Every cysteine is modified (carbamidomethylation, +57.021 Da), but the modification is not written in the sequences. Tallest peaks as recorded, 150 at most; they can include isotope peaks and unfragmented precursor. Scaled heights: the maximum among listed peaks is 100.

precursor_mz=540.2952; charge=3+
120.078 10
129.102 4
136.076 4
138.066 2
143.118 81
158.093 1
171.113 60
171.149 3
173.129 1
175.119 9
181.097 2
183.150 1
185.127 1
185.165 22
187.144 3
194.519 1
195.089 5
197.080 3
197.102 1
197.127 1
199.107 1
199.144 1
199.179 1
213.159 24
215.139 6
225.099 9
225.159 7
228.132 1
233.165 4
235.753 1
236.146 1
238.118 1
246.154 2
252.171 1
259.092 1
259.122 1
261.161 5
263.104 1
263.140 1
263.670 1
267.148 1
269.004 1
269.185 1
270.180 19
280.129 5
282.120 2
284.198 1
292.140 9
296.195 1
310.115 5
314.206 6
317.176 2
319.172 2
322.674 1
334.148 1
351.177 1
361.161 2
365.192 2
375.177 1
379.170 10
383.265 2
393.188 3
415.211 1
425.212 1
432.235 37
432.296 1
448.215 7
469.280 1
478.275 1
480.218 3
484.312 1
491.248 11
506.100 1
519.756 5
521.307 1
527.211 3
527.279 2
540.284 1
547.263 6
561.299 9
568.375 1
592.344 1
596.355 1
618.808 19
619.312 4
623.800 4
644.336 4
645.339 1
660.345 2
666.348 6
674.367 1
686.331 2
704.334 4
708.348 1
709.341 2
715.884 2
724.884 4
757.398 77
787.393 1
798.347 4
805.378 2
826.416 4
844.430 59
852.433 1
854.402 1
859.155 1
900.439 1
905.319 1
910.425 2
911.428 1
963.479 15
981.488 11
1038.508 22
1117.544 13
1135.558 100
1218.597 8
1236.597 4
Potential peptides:
1. AVVLTPGHSPLDWAR (99%)
Molecular formula: C74H115N21O20
Theoretical neutral mass: 1617.8627 Da
Share of listed intensity explained: 82%
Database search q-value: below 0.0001
Neutral mass: 1617.864 Da
Order not shown by the fragments: A1-V2
Peaks accounted for: 143.118 a2; 158.093 y1-NH3; 171.113 b2; 171.149 VV-CO internal; 175.119 y1; 181.097 TP-H2O internal; 185.165 VL-CO internal; 187.144 LT-CO internal; 195.089 GH internal; 197.102 HS-CO internal; 197.127 LT-H2O internal; 199.107 TP internal; 199.144 VV internal; 213.159 VL internal; 215.139 LT internal; 225.099 HS internal; 246.154 y2; 252.171 b3-H2O; 270.180 b3; 282.120 GHS internal; 292.140 PGH internal; 296.195 VLT-H2O internal; 314.206 VLT internal; 379.170 PGHS internal; 383.265 b4; 393.188 TPGH internal; 415.211 y3-NH3; 432.235 y3; 484.312 b5; 491.248 y8 2+; 519.756 y9 2+; 547.263 y4; 618.808 y11 2+; 619.312 y11 2+ M+1; 660.345 y5; 666.348 y12-H2O 2+; 715.884 y13-H2O 2+; 724.884 y13 2+; 757.398 y6; 826.416 y7-H2O; 844.430 y7; 963.479 y8-H2O; 981.488 y8; 1038.508 y9; 1117.544 y10-H2O; 1135.558 y10; 1218.597 y11-H2O
Another precursor seems to contribute: DSDKGFFLM[+15.9949]IEGSR (3+), giving 319.172 y3; 448.215 y4; 561.299 y5; 910.425 b8

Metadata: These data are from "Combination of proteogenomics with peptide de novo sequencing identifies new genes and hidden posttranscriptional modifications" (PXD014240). The analysed material came from Sordaria macrospora. Conditions of this sample: strain: R19027 (wild type); genotype: wild type; genome: PRJNA391581; material: mycelium; time: 7 days; medium: BMM liquid medium; method: trypsin digestion, pH 8. Protein cleavage by trypsin.